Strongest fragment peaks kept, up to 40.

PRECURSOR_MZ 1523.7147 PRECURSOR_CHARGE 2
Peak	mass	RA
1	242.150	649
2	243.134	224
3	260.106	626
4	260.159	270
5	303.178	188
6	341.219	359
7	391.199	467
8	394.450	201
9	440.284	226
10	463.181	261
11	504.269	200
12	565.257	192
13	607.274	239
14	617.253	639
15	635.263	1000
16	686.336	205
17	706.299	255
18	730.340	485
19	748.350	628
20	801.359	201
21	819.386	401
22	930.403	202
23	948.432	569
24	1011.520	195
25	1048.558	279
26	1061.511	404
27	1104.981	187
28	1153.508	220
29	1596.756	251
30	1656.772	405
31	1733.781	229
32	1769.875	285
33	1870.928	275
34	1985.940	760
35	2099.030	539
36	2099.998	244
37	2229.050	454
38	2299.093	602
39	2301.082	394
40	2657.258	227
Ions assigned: 260.159 -> y2+ +QL | 391.199 -> y3+ +M | 1048.558 -> y9+ | 1656.772 -> y14+ | 1769.875 -> y15+ +L | 1870.928 -> y16+ +T | 1985.940 -> y17+ +D | 2099.030 -> y18+ +L | 2299.093 -> y20+ +AE | 635.263 -> b6+ | 748.350 -> b7+ +I | 819.386 -> b8+ +A | 948.432 -> b9+ +E | 1061.511 -> b10+ +L | 242.150 -> y2-H2O+ | 243.134 -> y2-NH3+ | 617.253 -> b6-H2O+ | 730.340 -> b7-H2O+ | 930.403 -> b9-H2O+ | 607.274 -> a6+ | 260.106 -> int. MQ | 463.181 -> int. AFDE
Peptide: TAFDEAIAELDTLNEDSYKDSTLIMQL (90%)
Modifications: none
Theoretical neutral mass: 3045.4376 Da
Precursor error: -7.5 ppm
Intensity explained: 70%
Bonds covered: 11 of 26
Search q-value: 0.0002
Order taken from the database: T1-A6, N14-Y18, K19-I24, Q26-L27

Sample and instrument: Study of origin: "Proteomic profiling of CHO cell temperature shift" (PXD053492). The biological source of the sample is Cricetulus griseus. Sample conditions: strain: CHO-K1 (monoclonal antibody producing); material: cells; medium: SFM-II; treatment: temperature shift to 31 °C. Enzyme used for proteolysis: trypsin. Mass spectrometer: Orbitrap Eclipse. Fragmentation method: HCD.